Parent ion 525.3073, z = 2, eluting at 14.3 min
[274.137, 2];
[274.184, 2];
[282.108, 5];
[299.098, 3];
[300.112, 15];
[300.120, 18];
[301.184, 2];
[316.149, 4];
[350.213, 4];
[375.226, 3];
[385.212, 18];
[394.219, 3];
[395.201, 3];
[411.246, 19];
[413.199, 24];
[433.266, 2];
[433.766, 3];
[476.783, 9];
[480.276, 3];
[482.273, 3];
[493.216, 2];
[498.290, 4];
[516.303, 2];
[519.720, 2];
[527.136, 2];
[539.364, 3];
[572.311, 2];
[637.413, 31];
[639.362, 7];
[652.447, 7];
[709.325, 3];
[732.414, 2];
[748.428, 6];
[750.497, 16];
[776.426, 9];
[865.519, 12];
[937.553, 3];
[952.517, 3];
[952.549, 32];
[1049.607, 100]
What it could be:
#1 PSDLIIHVR: 99%
Chemical formula: C47H80N14O13; Precursor error: -2.7 ppm; Share of listed intensity explained: 77%; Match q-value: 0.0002; Order not shown by the fragments: V8-R9
Annotated peaks: p = 1049.607 | y8 = 952.549 | y5 = 637.413 | b4 = 413.199 | y3 = 411.246 | b3 = 300.120 | y6 = 750.497 | y7 = 865.519 | y8^2 = 476.783 | b7 = 776.426 | b6 = 639.362 | a7 = 748.428 | b3-H2O = 282.108 | internal-SDL = 316.149 | y3-NH3 = 394.219 | y7^2 iso1 = 433.766 | y7^2 = 433.266 | y2 = 274.184 | p-H2O^2 = 516.303

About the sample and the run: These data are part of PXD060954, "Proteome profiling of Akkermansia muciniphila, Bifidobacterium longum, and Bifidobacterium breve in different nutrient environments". Taxonomy: Akkermansia muciniphila ATCC BAA-835. Sample conditions: strain: ATCC BAA-835; treatment: monoculture; medium: BHI base medium; material: cell pellet; time: 24 h. Enzyme: trypsin. Data were collected on timsTOF Pro.